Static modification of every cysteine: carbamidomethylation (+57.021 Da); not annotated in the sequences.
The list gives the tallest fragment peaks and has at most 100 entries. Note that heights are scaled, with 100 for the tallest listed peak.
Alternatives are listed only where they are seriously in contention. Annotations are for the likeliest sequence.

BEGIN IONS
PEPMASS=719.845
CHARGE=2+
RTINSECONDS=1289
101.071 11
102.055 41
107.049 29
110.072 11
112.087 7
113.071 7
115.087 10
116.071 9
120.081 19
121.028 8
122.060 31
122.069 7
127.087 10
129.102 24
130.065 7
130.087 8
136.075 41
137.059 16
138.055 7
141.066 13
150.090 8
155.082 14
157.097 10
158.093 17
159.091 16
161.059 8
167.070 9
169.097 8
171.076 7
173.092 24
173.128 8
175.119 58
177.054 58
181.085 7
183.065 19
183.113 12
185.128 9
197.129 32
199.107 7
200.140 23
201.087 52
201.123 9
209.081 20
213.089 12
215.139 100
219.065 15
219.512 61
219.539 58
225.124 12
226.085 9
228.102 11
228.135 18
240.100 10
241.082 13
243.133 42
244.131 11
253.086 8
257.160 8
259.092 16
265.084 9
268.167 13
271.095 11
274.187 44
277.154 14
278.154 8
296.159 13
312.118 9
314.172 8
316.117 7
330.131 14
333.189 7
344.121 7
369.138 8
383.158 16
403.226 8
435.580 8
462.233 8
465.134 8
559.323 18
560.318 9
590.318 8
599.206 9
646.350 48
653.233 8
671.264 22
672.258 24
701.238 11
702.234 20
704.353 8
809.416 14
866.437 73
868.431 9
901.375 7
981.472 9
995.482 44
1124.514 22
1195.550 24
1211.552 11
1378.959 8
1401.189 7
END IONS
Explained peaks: y1 +R = 175.119, y3 +TG = 333.189, y4 +E = 462.233, y6 +EI = 704.353, y8 +NY = 981.472, y10 +TE = 1211.552, b2 +NL = 228.135, y1-NH3 = 158.093, a2 = 200.140, imm. E = 102.055, imm. R-NH3 = 112.087, imm. Y = 136.075
Best match: NLTENYEIETGR
How sure: moderate

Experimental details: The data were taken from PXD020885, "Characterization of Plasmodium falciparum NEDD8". Species sampled: Saccharomyces cerevisiae. Recorded for this sample: strain: BY4741; material: anti-HA immunoprecipitate of cell lysate; genotype: wild type; treatment: anti-HA immunoprecipitation; medium: YPD; extract: in-gel tryptic digest. Digestion enzyme: trypsin. Spectra were acquired by HCD fragmentation; the instrument was Q Exactive HF.